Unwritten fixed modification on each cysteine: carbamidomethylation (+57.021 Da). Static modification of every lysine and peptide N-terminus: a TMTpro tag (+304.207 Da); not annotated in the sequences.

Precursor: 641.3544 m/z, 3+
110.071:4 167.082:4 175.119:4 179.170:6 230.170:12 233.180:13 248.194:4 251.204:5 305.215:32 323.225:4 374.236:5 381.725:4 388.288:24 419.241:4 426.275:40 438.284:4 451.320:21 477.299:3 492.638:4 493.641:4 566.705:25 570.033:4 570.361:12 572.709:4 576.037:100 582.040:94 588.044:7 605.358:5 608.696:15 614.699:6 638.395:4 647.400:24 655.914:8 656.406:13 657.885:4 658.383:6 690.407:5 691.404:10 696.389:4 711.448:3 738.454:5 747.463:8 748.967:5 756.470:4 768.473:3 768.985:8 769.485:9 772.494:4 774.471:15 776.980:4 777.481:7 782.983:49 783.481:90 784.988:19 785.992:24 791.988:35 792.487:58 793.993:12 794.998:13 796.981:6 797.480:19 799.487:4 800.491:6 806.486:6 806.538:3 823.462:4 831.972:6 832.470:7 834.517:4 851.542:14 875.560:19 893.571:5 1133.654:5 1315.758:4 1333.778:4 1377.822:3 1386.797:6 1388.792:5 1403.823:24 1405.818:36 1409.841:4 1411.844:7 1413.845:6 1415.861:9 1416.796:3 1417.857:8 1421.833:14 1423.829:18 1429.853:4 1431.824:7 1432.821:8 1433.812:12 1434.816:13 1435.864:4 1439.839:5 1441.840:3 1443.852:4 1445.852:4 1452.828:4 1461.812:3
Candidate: S[+79.9663]KS[+79.9663]PFRK
Confidence in the match: 0.90
Also possible: n/a
Mods: phosphorylation on S1 and phosphorylation on S3; Chemical formula: C62[13C]21H141N15[15N]6O25P2; Intensity explained: 13%; Bond coverage: 2 of 6; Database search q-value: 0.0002; Protein: RNA-binding protein 39 (RBM39, Q14498); Residues: 127-133; Protein's organism: Homo sapiens; Neutral mass: 1921.041 Da; Order not shown by the fragments: S1-S3, P4-R6
Matched peaks: y4++ at 426.275, tag ion at 305.215, y1 at 451.320, precursor-H3PO4+++ at 608.696, y4 at 851.542, y6-NH3 iso1 at 1434.816, y6-NH3 at 1433.812, y6-H2O at 1432.821, y4-NH3 at 834.517, b2-H3PO4 at 806.538

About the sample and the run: Origin (species): Homo sapiens. The sample: material: cortical organoids. The protein sample was treated with trypsin for digestion. The fragmentation method was HCD, and the measurements were made on Orbitrap Fusion Lumos.